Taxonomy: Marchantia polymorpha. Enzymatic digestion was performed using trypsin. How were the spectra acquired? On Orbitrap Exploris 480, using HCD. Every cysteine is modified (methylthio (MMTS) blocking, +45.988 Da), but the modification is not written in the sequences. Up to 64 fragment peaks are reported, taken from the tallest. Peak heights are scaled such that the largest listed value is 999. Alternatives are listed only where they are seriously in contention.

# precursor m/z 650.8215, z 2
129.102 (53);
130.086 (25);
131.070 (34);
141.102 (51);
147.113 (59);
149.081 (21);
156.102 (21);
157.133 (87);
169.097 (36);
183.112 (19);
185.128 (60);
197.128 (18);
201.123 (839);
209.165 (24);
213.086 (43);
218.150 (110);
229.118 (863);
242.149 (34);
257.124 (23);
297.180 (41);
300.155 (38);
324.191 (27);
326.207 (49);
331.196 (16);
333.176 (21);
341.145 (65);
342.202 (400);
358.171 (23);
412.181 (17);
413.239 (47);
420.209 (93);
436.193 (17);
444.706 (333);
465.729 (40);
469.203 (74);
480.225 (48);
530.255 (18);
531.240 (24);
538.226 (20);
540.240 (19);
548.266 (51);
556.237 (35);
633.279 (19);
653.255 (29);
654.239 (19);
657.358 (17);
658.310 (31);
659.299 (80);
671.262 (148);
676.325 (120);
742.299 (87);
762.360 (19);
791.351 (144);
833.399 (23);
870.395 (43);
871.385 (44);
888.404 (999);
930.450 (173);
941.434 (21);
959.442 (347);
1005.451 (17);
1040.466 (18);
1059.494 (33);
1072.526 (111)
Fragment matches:
y1: 147.113
y2: 218.150
y3: 333.176
y4: 420.209
y5: 548.266
y6: 676.325
y7: 791.351
y8: 888.404
y8^2+: 444.706
y9: 959.442
y9^2+: 480.225
y10: 1072.526
b2: 229.118
b3: 342.202
b4: 413.239
y1-H2O: 129.102
y1-NH3: 130.086
y5-H2O: 530.255
y5-NH3: 531.240
y6-H2O: 658.310
y6-NH3: 659.299
y8-H2O: 870.395
y8-NH3: 871.385
y8-NH3^2+: 436.193
y9-H2O: 941.434
b3-H2O: 324.191
a2: 201.123
int(AP-CO): 141.102
int(LA-CO): 157.133
int(AP): 169.097
int(LA): 185.128
int(PD): 213.086
int(QQ): 257.124
int(PDQ): 341.145
int(APDQ): 412.181
int(PDQQ): 469.203
int(PDQQS): 556.237
int(PDQQSD): 671.262
Call: DILAPDQQSDAK
Match probability: 99%
Chemical formula: C54H89N15O22 | Error: -1.7 ppm | Explained intensity: 87% | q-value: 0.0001 | Protein match: Protein transport protein SEC23 (AXG93_3719s1380, A0A176VM71) | Location: 94-105 | Protein's organism: Marchantia polymorpha | Precursor neutral mass: 1299.628 Da